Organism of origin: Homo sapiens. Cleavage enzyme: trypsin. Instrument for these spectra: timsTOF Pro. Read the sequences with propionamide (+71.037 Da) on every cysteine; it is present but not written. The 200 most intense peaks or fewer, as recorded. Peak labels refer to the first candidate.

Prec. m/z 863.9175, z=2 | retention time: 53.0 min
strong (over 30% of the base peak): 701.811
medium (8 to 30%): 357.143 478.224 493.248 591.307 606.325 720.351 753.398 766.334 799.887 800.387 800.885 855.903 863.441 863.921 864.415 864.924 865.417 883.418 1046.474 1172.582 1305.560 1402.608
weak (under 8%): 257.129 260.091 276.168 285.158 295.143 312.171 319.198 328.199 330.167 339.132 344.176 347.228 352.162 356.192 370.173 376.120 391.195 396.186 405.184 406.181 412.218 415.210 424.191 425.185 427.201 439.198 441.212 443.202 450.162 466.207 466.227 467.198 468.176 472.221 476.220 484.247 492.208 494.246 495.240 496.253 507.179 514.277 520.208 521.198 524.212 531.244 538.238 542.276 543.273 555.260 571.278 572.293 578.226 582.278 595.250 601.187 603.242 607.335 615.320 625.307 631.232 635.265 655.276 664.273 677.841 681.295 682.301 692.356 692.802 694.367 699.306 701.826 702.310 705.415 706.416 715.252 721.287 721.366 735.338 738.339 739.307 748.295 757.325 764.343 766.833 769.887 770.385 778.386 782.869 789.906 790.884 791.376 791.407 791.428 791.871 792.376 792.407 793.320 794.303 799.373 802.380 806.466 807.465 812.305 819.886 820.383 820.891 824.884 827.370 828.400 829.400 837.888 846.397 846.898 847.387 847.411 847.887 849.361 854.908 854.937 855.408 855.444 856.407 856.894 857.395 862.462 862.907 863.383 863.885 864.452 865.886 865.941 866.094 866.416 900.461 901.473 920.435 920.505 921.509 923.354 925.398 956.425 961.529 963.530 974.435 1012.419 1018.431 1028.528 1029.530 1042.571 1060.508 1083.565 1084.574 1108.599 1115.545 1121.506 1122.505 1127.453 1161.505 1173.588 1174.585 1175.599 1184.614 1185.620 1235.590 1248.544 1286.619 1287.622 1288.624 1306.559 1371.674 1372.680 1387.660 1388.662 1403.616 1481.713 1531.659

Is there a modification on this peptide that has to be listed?
Nope.

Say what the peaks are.
- y3, 319.198
- int. GPNT, 370.173
- b5, 441.212
- y4-NH3, 476.220
- y4, 493.248
- b6, 555.260
- int. FFIC, 582.278
- b7-NH3, 595.250
- y5, 606.325
- b8-H2O, 681.295
- b8-H2O 13C, 682.301
- b8, 699.306
- y6, 753.398
- y14-H2O^2, 790.884
- y14-NH3^2, 791.376
- a9, 799.373
- y14^2, 799.887
- y14^2 13C, 800.387
- y14^2 13C2, 800.885
- y15-NH3^2, 819.886
- y15-NH3^2 13C, 820.383
- y15-NH3^2 13C2, 820.891
- b9, 827.370
- y15^2, 828.400
- precursor-H2O^2, 854.908
- precursor-NH3^2, 855.408
- precursor-NH3^2 13C, 855.903
- precursor-NH3^2 13C2, 856.407
- precursor^2, 863.921
- precursor^2 13C, 864.415
- precursor^2 13C2, 864.924
- y7, 900.461
- b10-H2O, 956.425
- b10, 974.435
- y8, 1028.528
- y8 13C, 1029.530
- y9, 1115.545
- b11, 1121.506
- y10, 1172.582
- y10 13C, 1173.588
- y10 13C2, 1174.585
- y10 13C3, 1175.599
- y11, 1286.619
- y11 13C, 1287.622
- y11 13C2, 1288.624
- y12, 1387.660

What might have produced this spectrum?
AGPNTNGSQFFICTAK, secure, 99%

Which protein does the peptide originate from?
Peptidyl-prolyl cis-trans isomerase A-like 4G (PPIAL4G, P0DN37), residues 103 to 118 (not unique: other genes encoding it, 2).

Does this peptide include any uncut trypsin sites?
No missed sites.

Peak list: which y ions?
y3, y4, y5, y6, y7, y8, y9, y10, y11, y12, y14 and y15.

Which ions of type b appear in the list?
b5, b6, b8, b9, b10 and b11.